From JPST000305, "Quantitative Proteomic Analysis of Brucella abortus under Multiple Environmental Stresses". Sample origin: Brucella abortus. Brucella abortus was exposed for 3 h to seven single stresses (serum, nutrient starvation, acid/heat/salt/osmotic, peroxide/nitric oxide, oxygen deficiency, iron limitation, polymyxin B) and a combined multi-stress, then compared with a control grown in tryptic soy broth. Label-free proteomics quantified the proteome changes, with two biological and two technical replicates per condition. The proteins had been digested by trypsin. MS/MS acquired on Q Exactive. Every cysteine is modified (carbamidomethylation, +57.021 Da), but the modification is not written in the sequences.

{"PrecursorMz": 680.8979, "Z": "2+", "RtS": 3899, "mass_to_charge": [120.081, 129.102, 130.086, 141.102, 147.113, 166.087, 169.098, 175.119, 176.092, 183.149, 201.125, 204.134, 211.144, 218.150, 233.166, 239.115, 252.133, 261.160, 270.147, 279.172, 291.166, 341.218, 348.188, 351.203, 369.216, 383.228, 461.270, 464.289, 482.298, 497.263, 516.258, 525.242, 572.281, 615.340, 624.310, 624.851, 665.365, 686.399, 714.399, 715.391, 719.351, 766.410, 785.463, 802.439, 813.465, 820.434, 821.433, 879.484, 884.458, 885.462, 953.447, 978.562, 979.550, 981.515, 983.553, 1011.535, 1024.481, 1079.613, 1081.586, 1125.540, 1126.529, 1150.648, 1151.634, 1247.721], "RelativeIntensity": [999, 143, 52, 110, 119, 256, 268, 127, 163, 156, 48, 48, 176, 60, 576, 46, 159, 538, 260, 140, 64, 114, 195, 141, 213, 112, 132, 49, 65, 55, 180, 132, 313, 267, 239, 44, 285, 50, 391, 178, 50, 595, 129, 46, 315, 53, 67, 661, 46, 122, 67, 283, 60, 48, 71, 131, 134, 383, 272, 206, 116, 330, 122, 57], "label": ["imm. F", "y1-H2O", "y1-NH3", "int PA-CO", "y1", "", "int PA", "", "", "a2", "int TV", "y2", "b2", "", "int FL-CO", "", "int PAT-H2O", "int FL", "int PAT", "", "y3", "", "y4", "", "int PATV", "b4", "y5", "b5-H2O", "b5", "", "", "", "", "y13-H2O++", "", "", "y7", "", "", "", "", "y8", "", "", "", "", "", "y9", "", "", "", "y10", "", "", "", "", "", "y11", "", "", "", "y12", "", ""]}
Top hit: IPATVITGFLGSGK, 99%
Modifications: none
Calculated monoisotopic mass: 1359.7762 Da
Share of listed intensity explained: 61%
Backbone bonds with an ion: 11 of 13
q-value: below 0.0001
Protein match: Hypothetical CobW (BruAb1_1308, Q57CJ1)
Position in protein: 6-19
Stretches of unproven order: I1-P2, G8-F9